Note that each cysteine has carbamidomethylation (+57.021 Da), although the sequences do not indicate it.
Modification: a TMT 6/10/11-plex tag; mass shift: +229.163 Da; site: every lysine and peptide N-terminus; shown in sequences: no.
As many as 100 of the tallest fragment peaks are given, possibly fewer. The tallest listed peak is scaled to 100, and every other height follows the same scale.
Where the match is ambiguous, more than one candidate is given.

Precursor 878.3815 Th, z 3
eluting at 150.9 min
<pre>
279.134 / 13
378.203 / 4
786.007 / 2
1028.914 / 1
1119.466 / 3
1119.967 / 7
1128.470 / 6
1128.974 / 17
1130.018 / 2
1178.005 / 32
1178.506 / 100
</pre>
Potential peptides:
1. NYDDDFFDLS(+79.97)DRDQSIVPY [25%]
2. NY(+79.97)DDDFFDLSDRDQSIVPY [20%]
3. NYDDDFFDLSDRDQS(+79.97)IVPY [15%]
4. anything else [40%]
Same sequence; the site is what is uncertain.
Precursor neutral mass: 2632.123 Da
Fragment annotation (first sequence):
279.134 y2
378.203 y3
1119.466 b16-H2O++
1119.967 b16-NH3++
1128.470 b16++
1178.005 b17++

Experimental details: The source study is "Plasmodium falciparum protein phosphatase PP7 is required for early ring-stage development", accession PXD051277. Sample source (organism): Plasmodium falciparum 3D7. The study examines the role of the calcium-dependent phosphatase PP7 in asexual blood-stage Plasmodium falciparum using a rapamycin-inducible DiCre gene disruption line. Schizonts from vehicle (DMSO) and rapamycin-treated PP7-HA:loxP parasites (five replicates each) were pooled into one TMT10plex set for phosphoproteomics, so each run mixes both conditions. Conditions of this sample: strain: 3D7 DiCre PP7-HA:loxP; material: schizonts (saponin-lysed parasite pellet); medium: RPMI 1640 with Albumax II in human erythrocytes; extract: SMOAC phosphopeptide enrichment, basic reversed-phase fractionation; tmt channels: vehicle (DMSO) vs rapamycin-induced PP7 disruption, 5 each; fraction: fraction 4. Protease used: trypsin. The mass spectrometer used was Orbitrap Eclipse, with CID as the fragmentation method.